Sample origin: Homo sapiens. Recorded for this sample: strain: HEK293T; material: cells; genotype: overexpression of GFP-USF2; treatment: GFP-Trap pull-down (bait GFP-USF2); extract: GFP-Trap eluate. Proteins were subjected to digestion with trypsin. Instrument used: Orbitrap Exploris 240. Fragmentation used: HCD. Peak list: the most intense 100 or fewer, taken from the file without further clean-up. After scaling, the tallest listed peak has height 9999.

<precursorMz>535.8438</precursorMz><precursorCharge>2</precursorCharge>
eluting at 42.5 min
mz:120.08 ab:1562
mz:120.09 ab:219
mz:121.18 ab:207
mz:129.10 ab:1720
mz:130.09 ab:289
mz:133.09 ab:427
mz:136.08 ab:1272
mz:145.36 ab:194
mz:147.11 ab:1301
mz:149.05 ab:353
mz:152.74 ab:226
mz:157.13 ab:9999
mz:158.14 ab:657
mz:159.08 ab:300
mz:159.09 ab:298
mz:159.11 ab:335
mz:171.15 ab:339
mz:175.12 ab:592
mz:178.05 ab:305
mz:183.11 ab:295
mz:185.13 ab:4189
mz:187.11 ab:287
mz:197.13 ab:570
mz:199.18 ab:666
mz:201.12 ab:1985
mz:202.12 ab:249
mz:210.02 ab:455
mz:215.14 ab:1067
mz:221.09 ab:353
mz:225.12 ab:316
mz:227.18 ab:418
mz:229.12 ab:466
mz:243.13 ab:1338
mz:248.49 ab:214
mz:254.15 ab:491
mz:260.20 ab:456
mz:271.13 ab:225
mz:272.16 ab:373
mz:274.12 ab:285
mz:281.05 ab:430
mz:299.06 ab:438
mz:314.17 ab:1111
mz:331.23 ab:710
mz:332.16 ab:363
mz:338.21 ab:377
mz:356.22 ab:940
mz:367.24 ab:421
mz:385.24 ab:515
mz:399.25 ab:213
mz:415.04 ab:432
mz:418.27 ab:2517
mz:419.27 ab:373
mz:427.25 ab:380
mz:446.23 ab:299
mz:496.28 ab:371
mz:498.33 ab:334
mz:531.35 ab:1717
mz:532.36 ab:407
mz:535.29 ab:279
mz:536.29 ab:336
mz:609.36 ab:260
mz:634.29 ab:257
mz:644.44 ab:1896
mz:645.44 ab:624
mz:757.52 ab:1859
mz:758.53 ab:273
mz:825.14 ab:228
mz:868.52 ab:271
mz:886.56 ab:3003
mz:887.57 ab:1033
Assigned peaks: 147.11 y1 +K; 260.20 y2 +L; 331.23 y3 +A; 418.27 y4 +S; 531.35 y5 +I; 644.44 y6 +I; 757.52 y7 +I; 886.56 y8 +E; 185.13 b2 +AI; 314.17 b3 +E; 427.25 b4 +I; 129.10 y1-H2O; 130.09 y1-NH3; 157.13 a2; 159.08 internal-SA; 183.11 internal-IS-H2O; 199.18 internal-II-CO; 201.12 internal-IS; 215.14 internal-IE-CO; 225.12 internal-IE-H2O; 227.18 internal-II; 243.13 internal-IE; 254.15 internal-ISA-H2O; 272.16 internal-ISA; 338.21 internal-IEI-H2O; 356.22 internal-IEI; 385.24 internal-IISA; 158.14 a2 13C; 202.12 internal-IS 13C; 419.27 y4 13C; 532.36 y5 13C; 645.44 y6 13C; 758.53 y7 13C; 887.57 y8 13C
Leading candidate: AIEIIISALK
Assignment confidence: 0.99
PTMs: none
Formula: C50H91N11O14
Matched intensity: 76%
Backbone bonds with an ion: 8 of 9
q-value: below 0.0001
Protein match: Kinesin-like protein KIF14 (KIF14, Q15058)
Location: 1513-1522
Observed mass: 1069.673 Da
Order not shown by the fragments: A1-I2